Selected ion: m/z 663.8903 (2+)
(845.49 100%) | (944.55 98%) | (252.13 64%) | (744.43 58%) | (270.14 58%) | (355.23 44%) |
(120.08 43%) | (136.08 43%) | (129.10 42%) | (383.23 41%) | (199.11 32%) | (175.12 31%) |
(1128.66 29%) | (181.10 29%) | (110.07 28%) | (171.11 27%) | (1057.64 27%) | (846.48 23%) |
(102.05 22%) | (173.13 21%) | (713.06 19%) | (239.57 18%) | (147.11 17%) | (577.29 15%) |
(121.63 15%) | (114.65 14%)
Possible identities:
* PTAIVTGATGILGR (90%)
Modifications: none
Monoisotopic mass: 1325.7667 Da
Mass error: -0.5 ppm
Matched intensity: 66%
From protein: PRISE-like Rossmann-fold domain-containing protein (ASPBRDRAFT_145639, A0A1L9UXZ7)
Residues the ladder does not order: P1-T2, G7-G13
Peak annotations:
(845.49 100%) [y9] | (944.55 98%) [y10] | (252.13 64%) [b3-H2O] | (744.43 58%) [y8] | (270.14 58%) [b3] | (355.23 44%) [a4] |
(120.08 43%) [none] | (136.08 43%) [none] | (129.10 42%) [none] | (383.23 41%) [b4] | (199.11 32%) [b2] | (175.12 31%) [y1] |
(1128.66 29%) [y12] | (181.10 29%) [b2-H2O] | (110.07 28%) [none] | (171.11 27%) [a2] | (1057.64 27%) [y11] | (846.48 23%) [none] |
(102.05 22%) [none] | (173.13 21%) [none] | (713.06 19%) [none] | (239.57 18%) [none] | (147.11 17%) [none] | (577.29 15%) [none] |
(121.63 15%) [none] | (114.65 14%) [none]

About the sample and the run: Material from Aspergillus brasiliensis CBS 101740 was analysed. Recorded for this sample: strain: CBS 101740; material: conidia; treatment: pulsed light; dose: 1.24 J/cm2. The enzyme used for digestion was trypsin. For these measurements the instrument was Q Exactive HF.